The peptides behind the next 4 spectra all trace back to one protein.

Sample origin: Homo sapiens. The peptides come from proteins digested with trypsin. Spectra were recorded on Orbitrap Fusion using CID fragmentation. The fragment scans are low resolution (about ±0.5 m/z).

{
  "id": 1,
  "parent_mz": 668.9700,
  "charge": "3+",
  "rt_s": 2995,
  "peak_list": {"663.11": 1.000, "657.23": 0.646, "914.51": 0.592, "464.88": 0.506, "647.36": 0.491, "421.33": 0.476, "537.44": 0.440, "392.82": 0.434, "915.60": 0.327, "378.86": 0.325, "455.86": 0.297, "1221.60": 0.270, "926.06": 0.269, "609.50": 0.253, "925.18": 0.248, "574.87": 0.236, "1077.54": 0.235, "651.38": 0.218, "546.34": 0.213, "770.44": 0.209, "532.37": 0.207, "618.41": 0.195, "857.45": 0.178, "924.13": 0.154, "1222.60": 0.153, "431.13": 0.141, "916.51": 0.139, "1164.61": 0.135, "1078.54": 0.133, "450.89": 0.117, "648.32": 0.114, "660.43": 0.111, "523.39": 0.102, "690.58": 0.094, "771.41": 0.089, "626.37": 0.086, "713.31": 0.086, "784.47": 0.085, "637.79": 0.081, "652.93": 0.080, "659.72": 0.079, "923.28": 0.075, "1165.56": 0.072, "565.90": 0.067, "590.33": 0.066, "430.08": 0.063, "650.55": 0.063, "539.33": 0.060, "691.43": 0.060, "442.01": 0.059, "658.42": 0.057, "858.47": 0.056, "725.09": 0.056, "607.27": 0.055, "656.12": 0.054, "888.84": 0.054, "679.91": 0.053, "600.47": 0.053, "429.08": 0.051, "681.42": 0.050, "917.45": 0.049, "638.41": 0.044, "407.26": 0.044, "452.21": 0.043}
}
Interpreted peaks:
mz,ion
392.82,b7^2+
421.33,b8^2+
452.21,y4
464.88,b9^2+
537.44,b10-H2O^2+
546.34,b10^2+
565.90,b11-H2O^2+
574.87,b11^2+
590.33,b5
609.50,b12-H2O^2+
618.41,b12^2+
626.37,y6
663.11,p-H2O^3+
679.91,y14^2+
681.42,b14-H2O^2+
690.58,b14^2+
713.31,y7
725.09,b15-H2O^2+
770.44,y8
771.41,y8 M+1
784.47,b7
857.45,y9
858.47,y9 M+1
914.51,y10
915.60,y10 M+1
1077.54,y11
1078.54,y11 M+1
1164.61,y12
1165.56,y12 M+1
1221.60,y13
1222.60,y13 M+1
Candidate sequences:
#1 [TMTpro]-GGGGGGHGSYGSGSSSGGYR 99%

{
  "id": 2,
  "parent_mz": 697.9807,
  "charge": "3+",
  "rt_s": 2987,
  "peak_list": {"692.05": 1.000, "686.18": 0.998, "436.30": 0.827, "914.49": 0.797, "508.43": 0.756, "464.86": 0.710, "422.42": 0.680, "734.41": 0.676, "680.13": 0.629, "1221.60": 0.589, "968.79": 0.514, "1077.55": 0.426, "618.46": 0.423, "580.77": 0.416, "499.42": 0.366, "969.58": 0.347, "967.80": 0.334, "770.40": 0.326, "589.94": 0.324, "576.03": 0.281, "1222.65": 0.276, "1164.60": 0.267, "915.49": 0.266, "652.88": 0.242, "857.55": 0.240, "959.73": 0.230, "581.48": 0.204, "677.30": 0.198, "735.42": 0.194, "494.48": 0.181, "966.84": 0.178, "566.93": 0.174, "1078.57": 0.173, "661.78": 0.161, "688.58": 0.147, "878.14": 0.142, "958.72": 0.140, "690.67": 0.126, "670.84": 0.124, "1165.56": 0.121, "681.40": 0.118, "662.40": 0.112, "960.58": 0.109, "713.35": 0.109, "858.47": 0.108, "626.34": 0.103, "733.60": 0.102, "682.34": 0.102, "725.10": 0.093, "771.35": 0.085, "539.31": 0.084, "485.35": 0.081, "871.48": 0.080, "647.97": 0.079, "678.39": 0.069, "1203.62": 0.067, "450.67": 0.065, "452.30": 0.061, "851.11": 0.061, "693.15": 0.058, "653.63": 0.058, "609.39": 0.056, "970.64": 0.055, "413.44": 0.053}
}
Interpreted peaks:
mz,ion
436.30,b8^2+
452.30,y4
464.86,b9^2+
499.42,b10-H2O^2+
508.43,b10^2+
539.31,y5
589.94,b11^2+
618.46,b12^2+
626.34,y6
652.88,b13-H2O^2+
661.78,b13^2+
670.84,y14-H2O^2+
677.30,b6
678.39,b6 M+1
680.13,y14^2+
681.40,b14-H2O^2+
690.67,b14^2+
692.05,p-H2O^3+
713.35,y7
725.10,b15-H2O^2+
734.41,b7
735.42,b7 M+1
770.40,y8
771.35,y8 M+1
851.11,y20^2+
857.55,y9
858.47,y9 M+1
871.48,b8
878.14,b19^2+
914.49,y10
915.49,y10 M+1
959.73,b20^2+
1077.55,y11
1078.57,y11 M+1
1164.60,y12
1165.56,y12 M+1
1203.62,y13-H2O
1221.60,y13
1222.65,y13 M+1
Candidate sequences:
#1 [TMTpro]-SGGGGGGHGSYGSGSSSGGYR 99%

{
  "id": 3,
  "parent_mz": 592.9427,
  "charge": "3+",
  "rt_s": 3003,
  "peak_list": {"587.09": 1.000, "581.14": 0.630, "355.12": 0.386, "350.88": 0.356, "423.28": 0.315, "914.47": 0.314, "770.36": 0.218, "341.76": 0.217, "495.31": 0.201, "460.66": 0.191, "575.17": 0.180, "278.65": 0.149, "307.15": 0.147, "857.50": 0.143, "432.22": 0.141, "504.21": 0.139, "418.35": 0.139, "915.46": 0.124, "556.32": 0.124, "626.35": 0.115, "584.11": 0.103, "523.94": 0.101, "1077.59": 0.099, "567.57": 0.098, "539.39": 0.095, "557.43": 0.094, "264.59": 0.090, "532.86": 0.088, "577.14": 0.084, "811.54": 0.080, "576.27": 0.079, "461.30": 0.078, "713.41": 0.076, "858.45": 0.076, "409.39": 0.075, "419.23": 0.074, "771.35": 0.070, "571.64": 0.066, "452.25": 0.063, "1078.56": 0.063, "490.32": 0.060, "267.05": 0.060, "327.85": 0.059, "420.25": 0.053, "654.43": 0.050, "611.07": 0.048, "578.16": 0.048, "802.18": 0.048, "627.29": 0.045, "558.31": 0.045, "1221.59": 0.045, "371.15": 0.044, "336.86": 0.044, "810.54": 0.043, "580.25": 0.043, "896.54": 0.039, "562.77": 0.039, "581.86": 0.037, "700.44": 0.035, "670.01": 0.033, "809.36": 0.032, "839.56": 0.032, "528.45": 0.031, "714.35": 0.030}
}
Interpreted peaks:
mz,ion
278.65,b3^2+
307.15,b4^2+
350.88,b5^2+
432.22,b6^2+
452.25,y4
460.66,b7^2+
495.31,b8-H2O^2+
504.21,b8^2+
523.94,b9-H2O^2+
528.45,a3
532.86,b9^2+
539.39,y5 or y11^2+
556.32,b3
567.57,b10-H2O^2+
587.09,p-H2O^3+
626.35,y6
627.29,y6 M+1
700.44,b5
713.41,y7
714.35,y7 M+1
770.36,y8
771.35,y8 M+1
802.18,b15^2+
857.50,y9
858.45,y9 M+1
914.47,y10
915.46,y10 M+1
1077.59,y11
1078.56,y11 M+1
1221.59,y13
Candidate sequences:
#1 [TMTpro]-GGHGSYGSGSSSGGYR 99%

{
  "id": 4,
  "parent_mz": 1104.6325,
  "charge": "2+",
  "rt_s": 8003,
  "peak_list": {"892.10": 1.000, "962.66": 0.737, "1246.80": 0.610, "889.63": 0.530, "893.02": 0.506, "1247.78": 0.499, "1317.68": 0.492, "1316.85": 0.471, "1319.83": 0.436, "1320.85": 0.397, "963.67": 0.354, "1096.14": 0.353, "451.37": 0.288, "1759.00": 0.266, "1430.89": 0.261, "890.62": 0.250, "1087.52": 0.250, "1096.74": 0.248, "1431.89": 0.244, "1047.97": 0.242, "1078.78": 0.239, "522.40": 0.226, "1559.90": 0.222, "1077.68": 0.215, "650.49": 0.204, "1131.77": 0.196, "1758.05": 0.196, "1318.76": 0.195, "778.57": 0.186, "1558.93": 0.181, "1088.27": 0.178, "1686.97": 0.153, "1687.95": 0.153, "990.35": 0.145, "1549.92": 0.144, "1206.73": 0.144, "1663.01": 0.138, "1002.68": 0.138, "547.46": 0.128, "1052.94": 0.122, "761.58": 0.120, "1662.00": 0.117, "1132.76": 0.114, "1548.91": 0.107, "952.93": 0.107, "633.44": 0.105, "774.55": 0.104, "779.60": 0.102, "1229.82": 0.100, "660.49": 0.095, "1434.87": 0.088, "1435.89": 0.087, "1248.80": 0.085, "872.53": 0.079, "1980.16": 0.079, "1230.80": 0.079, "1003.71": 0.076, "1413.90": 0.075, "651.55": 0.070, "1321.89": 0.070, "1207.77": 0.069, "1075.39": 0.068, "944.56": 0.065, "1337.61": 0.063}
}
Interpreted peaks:
mz,ion
451.37,y1
522.40,y2
547.46,b2
633.44,y3-NH3
650.49,y3
651.55,y3 M+1
660.49,b3
761.58,y4-NH3
774.55,b4
778.57,y4
779.60,y4 M+1
872.53,b5-NH3
889.63,b5
890.62,b5 M+1
944.56,y6-H2O
962.66,y6
963.67,y6 M+1
1002.68,b6
1003.71,b6 M+1
1047.97,y13^2+
1077.68,y7
1131.77,b7
1132.76,b7 M+1
1206.73,y8
1207.77,y8 M+1
1246.80,b8
1247.78,b8 M+1
1317.68,b9
1318.76,b9 M+1
1319.83,y9
1320.85,y9 M+1
1413.90,b10-NH3
1430.89,b10
1431.89,b10 M+1
1434.87,y10
1435.89,y10 M+1
1548.91,y11
1558.93,b11
1662.00,y12
1663.01,y12 M+1
1686.97,b12
1687.95,b12 M+1
1758.05,b13
Candidate sequences:
#1 NK[TMTpro]LNDLEDALQQAK[TMTpro] 99%

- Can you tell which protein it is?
  Keratin, type II cytoskeletal 1 (KRT1, P04264).

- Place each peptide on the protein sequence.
  NKLNDLEDALQQAK (442-455), SGGGGGGHGSYGSGSSSGGYR (568-588), GGGGGGHGSYGSGSSSGGYR (569-588), GGHGSYGSGSSSGGYR (573-588).

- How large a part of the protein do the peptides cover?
  35 of 644 amino acid residues (5%).